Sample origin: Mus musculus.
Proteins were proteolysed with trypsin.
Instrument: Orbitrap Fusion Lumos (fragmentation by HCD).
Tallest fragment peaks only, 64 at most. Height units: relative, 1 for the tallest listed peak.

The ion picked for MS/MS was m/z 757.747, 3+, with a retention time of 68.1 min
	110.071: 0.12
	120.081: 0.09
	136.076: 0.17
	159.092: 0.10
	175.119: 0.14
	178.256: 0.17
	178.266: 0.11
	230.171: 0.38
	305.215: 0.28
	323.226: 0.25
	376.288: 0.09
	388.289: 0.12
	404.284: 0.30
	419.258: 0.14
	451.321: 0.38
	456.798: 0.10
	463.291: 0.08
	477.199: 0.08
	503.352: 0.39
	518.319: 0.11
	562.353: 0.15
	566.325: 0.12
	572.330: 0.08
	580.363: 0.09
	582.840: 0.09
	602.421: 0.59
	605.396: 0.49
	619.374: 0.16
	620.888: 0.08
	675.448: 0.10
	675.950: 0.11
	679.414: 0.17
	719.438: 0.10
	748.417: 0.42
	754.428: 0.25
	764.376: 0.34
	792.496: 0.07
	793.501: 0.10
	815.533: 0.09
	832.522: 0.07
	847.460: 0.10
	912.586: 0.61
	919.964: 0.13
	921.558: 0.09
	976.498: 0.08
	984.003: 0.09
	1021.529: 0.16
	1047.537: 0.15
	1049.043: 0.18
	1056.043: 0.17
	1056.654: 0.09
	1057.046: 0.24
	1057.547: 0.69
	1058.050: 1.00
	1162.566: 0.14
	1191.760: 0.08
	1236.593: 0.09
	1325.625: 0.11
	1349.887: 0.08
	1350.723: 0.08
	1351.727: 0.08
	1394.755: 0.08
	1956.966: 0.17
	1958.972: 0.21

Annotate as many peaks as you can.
{"y1 +K[+304.2071]": 451.321, "y2 +E": 580.363, "y5^2 +WLR": 518.319, "y6^2 +E": 582.840, "y8 +TE": 1394.755, "y9^2 +L": 754.428, "b1 +[+304.2071]-N": 419.258, "b4 +TED": 764.376, "b8": 1236.593, "y2-18": 562.353, "y3-17": 719.438, "y4-17": 832.522, "imm(W)": 159.092, "tag ion": 305.215}

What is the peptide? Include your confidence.
[+304.2071]-NTEDLTEEWLREK[+304.2071] - confident
Likely also present: [+304.2071]-GTVGEPTYDAEFQHFLR (3+), giving y1 175.119, y4 572.330, b4 619.374, b5 748.417, y6 847.460, y7 976.498, y8 1047.537, y9 1162.566, y10 1325.625